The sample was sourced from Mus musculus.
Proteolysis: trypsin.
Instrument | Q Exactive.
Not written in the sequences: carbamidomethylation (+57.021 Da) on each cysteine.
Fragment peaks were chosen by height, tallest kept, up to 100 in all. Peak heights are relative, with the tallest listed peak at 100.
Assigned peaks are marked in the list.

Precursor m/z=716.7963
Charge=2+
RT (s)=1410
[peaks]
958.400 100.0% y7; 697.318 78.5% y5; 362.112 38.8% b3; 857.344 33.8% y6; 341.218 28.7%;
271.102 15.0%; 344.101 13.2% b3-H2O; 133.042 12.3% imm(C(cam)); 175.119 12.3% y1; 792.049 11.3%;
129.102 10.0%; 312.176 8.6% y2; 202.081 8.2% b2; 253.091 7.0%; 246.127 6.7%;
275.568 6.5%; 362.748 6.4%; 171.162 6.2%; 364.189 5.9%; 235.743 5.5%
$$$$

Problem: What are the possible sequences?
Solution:
1) NSCITCPQCHR (prob. 99%)

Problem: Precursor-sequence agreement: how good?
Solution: Calculation gives m/z 716.7976, hence an error of -1.8 ppm.